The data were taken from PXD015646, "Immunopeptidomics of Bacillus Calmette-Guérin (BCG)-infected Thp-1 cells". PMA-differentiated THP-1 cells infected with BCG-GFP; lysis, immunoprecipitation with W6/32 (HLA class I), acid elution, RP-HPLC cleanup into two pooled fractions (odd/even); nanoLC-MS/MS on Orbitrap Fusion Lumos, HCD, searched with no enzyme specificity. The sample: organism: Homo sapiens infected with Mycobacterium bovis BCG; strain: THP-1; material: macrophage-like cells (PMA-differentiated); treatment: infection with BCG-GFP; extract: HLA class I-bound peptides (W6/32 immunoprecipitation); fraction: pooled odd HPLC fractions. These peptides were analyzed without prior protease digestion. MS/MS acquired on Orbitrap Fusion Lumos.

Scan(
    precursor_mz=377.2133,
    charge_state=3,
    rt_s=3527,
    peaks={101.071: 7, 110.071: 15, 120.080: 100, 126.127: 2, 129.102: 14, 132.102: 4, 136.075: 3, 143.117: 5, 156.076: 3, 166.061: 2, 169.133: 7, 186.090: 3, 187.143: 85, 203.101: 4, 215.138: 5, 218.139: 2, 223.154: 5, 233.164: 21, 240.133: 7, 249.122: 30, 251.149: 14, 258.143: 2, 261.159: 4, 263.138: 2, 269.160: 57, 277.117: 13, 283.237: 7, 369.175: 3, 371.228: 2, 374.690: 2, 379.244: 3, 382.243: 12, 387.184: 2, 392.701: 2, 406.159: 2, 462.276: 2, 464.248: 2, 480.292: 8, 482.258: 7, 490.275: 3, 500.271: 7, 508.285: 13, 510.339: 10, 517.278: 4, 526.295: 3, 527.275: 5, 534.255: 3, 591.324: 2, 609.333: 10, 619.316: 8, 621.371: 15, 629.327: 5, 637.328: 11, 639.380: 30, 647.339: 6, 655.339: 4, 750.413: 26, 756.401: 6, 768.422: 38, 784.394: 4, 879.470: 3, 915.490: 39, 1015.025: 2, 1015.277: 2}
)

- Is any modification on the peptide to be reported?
  Nope.

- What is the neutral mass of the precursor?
  Neutral mass = 3 × (m/z − 1.00728) = 1128.618 Da.

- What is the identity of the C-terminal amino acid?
  Leucine or isoleucine, L/I.

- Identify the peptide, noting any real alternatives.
  TLFEEKIHL
Chance of being right: 0.98

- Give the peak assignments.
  {"immonium H": 110.071, "immonium F": 120.080, "y(1)": 132.102, "a(2)": 187.143, "b(2)": 215.138, "int. LF-CO": 233.164, "int. EK-H2O": 240.133, "int. FE-CO": 249.122, "y(2)-H2O": 251.149, "int. EK": 258.143, "int. LF": 261.159, "y(2)": 269.160, "int. FE": 277.117, "int. EEK-H2O": 369.175, "int. EKI": 371.228, "int. KIH": 379.244, "y(3)": 382.243, "int. EEK": 387.184, "int. FEE": 406.159, "int. EEKI": 500.271, "int. EKIH": 508.285, "y(4)": 510.339, "int. FEEK": 534.255, "y(5)-H2O": 621.371, "y(5)": 639.380, "y(6)-H2O": 750.413, "y(6)": 768.422, "y(7)": 915.490}

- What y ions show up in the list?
  y1, y2, y3, y4, y5, y6 and y7.